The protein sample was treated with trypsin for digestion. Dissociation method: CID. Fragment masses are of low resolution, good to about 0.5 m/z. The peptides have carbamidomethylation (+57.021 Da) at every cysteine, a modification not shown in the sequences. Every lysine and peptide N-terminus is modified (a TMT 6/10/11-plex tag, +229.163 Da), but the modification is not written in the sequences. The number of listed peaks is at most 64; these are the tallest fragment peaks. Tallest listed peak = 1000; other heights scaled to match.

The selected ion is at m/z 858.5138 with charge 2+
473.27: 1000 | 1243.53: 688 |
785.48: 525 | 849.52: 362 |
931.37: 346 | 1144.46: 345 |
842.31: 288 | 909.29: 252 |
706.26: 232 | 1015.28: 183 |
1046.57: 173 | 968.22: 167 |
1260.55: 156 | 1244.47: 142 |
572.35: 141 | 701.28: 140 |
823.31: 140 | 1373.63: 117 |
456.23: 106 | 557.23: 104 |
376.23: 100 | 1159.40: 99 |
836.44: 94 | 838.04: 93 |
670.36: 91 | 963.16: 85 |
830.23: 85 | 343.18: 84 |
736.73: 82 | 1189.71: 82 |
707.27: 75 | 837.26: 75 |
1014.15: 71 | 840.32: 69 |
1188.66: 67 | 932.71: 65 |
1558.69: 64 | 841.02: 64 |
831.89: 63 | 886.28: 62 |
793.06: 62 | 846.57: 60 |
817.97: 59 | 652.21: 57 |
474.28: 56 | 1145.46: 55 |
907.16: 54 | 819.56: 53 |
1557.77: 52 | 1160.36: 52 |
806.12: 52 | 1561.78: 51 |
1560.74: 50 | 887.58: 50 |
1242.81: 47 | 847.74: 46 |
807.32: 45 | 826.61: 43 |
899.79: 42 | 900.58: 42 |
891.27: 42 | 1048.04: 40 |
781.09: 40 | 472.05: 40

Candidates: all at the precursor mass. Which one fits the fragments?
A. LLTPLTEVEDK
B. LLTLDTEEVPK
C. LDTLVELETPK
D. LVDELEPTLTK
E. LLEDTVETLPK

B, which is LLTLDTEEVPK. The matched b and y ions number 7 for A, 19 for B, 6 for C, 5 for D and 8 for E.

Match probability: 0.99
Marked peaks: b1 at 343.18, y1 at 376.23, b2 at 456.23, y2 at 473.27, y2 iso1 at 474.28, b3 at 557.23, y3 at 572.35, b4-H2O at 652.21, b4 at 670.36, y4 at 701.28, b5 at 785.48, y5 at 830.23, parent-H2O++ at 849.52, b6 at 886.28, y6 at 931.37, y7 at 1046.57, b8 at 1144.46, b8 iso1 at 1145.46, y8 at 1159.40, y8 iso1 at 1160.36, b9 at 1243.53, b9 iso1 at 1244.47, y9 at 1260.55, y10 at 1373.63